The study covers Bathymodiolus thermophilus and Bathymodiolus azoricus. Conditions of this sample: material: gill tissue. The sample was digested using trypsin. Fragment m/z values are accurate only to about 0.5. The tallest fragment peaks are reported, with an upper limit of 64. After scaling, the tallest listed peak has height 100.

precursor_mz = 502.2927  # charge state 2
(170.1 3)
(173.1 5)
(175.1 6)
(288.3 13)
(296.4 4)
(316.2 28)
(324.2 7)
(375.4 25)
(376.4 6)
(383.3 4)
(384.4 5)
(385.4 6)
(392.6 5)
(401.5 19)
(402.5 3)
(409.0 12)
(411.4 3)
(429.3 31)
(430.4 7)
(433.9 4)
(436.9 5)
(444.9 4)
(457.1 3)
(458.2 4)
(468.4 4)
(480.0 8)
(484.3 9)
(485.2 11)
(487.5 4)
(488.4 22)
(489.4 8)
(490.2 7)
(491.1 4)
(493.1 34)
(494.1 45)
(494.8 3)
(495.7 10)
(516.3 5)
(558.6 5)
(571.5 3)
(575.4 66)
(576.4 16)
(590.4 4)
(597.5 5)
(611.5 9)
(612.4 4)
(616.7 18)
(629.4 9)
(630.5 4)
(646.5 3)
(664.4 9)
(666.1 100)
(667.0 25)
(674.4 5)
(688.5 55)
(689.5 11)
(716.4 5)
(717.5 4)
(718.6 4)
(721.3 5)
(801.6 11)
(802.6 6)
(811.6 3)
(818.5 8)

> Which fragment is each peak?
| m/z | ion |
|---|---|
| 375.4 | y3 +SIR |
| 488.4 | y4 +L |
| 575.4 | y5 +S |
| 688.5 | y6 +L |
| 801.6 | y7 +I |
| 401.5 | y7++ |
| 316.2 | b3 +SDI |
| 429.3 | b4 +L |
| 516.3 | b5 +S |
| 629.4 | b6 +L |
| 716.4 | b7 +S |
| 611.5 | b6-H2O |
| 811.6 | b8-H2O |
| 288.3 | y2 or y5++ |
| 493.1 | prec-H2O++ |
| 376.4 | y3 isotope |
| 430.4 | b4 isotope |
| 489.4 | y4 isotope |
| 576.4 | y5 isotope |
| 612.4 | b6-H2O isotope |
| 630.5 | b6 isotope |
| 689.5 | y6 isotope |
| 802.6 | y7 isotope |

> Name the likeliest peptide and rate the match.
SDILSLSIR (confidence 99%)

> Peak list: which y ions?
y3, y4, y5, y6 and y7.

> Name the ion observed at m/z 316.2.
The peak at m/z 316.2 belongs to b3, i.e. the first 3 residues (SDI), charge 1+.

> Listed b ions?
b3, b4, b5, b6 and b7.